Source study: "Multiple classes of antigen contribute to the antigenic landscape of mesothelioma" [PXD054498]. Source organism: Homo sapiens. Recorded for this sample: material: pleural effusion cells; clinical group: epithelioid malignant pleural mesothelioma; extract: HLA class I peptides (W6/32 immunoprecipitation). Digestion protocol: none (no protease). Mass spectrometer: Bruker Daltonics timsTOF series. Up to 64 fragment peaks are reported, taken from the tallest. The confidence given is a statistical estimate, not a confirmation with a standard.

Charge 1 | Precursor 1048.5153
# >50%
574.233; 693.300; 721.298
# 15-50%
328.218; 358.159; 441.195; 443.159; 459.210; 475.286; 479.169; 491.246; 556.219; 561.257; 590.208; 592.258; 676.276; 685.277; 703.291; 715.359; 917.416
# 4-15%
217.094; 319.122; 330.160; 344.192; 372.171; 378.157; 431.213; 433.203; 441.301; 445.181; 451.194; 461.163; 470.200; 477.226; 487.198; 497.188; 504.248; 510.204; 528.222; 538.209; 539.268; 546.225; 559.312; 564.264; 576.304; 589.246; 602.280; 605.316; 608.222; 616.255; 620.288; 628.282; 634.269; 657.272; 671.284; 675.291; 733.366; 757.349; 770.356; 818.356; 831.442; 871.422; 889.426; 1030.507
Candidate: SELEDFPVL (99%)
Modifications: none
Chemical formula: C48H73N9O17
Theoretical neutral mass: 1047.5124 Da
Precursor mass error: -4.2 ppm
Matched intensity: 53%
Backbone bonds with an ion: 6 of 8
Protein: Exonuclease 3'-5' domain-containing protein 2 (EXD2, Q9NVH0)
Protein's organism: Homo sapiens
Marked peaks:
328.218: y3
330.160: b3
344.192: internal FPV
358.159: internal LED
372.171: internal ELE
431.213: a4
441.195: b4-H2O
459.210: b4
475.286: y4
487.198: internal ELED
556.219: b5-H2O
574.233: b5
693.300: a6
703.291: b6-H2O
721.298: b6
818.356: b7
889.426: a8
917.416: b8
1030.507: precursor-H2O